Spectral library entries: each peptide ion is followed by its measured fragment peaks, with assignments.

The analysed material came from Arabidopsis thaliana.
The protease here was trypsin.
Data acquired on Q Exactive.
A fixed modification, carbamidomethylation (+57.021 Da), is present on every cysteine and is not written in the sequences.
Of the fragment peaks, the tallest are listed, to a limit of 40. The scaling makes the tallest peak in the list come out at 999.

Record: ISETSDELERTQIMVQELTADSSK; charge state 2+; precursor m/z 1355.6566
204.086/123
210.025/359
234.144/75 <y2>
321.177/616 <y3>
325.112/238
436.201/399 <y4>
496.239/76
507.236/428 <y5>
566.369/92
608.283/555 <y6>
721.373/341 <y7>
850.404/141 <y8>
978.471/379 <y9>
1039.524/338 <y18²⁺>
1077.537/115 <y10>
1154.568/87
1160.549/95 <b10>
1208.578/384 <y11>
1209.562/110
1321.667/219 <y12>
1338.142/221
1346.638/362 <parent-H2O²⁺>
1347.154/999 <parent-NH3²⁺>
1389.649/226 <b12>
1474.731/119 <a13>
1502.725/430 <b13>
1633.776/395 <b14>
1659.797/114
1702.898/113
1732.847/551 <b15>
1860.877/289 <b16>
1989.918/271 <b17>
2103.002/248 <b18>
2204.020/245
2275.075/103 <b20>
2276.124/117
2390.127/373 <b21>
2391.164/467
2392.216/94
Confidence: confident, 99%

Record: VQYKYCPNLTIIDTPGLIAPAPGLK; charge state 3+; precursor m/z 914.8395
210.025/398
212.103/71 <int. PN>
217.081/177 <int. DT>
228.134/326 <b2>
232.140/216
268.164/157 <int. PGL>
330.166/140 <int. IDT>
414.270/455 <y4>
452.287/75 <int. PGLIA>
460.250/141
517.323/163 <y11²⁺>
566.364/72
582.361/699 <y6>
625.303/242 <b10-H2O²⁺>
653.402/405 <y7>
738.340/151
766.480/191 <y8>
837.409/213
842.391/166 <b6>
873.435/83
936.597/149
939.436/85 <b7>
1022.469/74
1033.639/999 <y11>
1051.510/181
1053.474/74 <b8>
1113.982/164
1134.684/189 <y12>
1167.567/71
1198.578/81
1249.716/358 <y13>
1250.686/198
1255.584/366
1268.630/79
1362.791/183 <y14>
1363.788/187 <y14 13C>
1380.694/146 <b11>
1381.676/75
1384.629/194
1542.712/150
Confidence: confident, 99%

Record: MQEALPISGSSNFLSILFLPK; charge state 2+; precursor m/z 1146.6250
183.149/114 <int. LP-CO>
201.087/85 <int. EA>
211.144/58 <int. LP>
243.080/91 <b2-NH3>
244.165/276 <y2>
258.108/102 <int. QE>
260.106/428 <b2>
314.171/171 <int. EAL>
329.145/204 <int. QEA>
357.138/55
357.249/74 <y3>
389.148/331 <b3>
397.208/55
424.220/57
425.202/86
442.230/148 <int. QEAL>
443.160/128 <b4-NH3>
445.211/67
460.186/588 <b4>
504.320/59 <y4>
528.249/94
545.275/150 <a5>
573.270/191 <b5>
617.403/103 <y5>
817.525/71 <y7>
860.496/91 <y16²⁺>
860.988/130
903.456/75
930.608/54 <y8>
972.480/73
990.488/59
1085.568/94
1103.568/70
1216.658/87
1363.727/90
1422.804/141 <y13>
1476.797/115
1509.832/234 <y14>
1719.971/999 <y16>
1834.047/75
Confidence: confident, 99%

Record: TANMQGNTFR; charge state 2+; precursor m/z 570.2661
84.081/364
86.097/328
87.056/341 <Imm-N>
88.040/87
101.071/108 <Imm-Q>
110.072/451
129.102/322
145.097/742 <a2>
147.113/89
173.093/384 <b2>
175.120/313 <y1>
178.053/140
207.113/131
210.026/100
218.095/87
225.099/126
250.117/159
287.134/310 <b3>
316.282/83
342.178/84
418.168/92 <b4>
561.281/137
594.299/999 <y5>
722.357/846 <y6>
853.395/420 <y7>
861.437/127
862.440/140
863.409/99
967.444/469 <y8>
1002.534/106
1147.648/93
Confidence: confident, 99%

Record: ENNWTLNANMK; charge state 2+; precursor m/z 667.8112
92.017/245
102.055/145 <a1>
110.071/127
120.081/144
129.102/400 <y1-H2O>
130.065/288
136.075/129
147.112/233 <y1>
159.091/239 <Imm-W>
160.043/180
167.055/174
176.020/162
178.053/846
210.025/633
220.925/121
225.042/153
226.082/179 <b2-H2O>
239.095/122
244.067/81
244.093/279 <b2>
246.079/129
262.055/230
273.133/141
323.924/149
340.121/286 <b3-H2O>
355.067/229
358.135/153 <b3>
359.027/999
392.193/285 <y3>
429.087/143
439.101/79
463.233/213 <y4>
498.206/166
506.068/220
577.279/417 <y5>
690.360/520 <y6>
721.347/144
791.409/889 <y7>
977.483/244 <y8>
1091.523/129 <y9>
Confidence: confident, 99%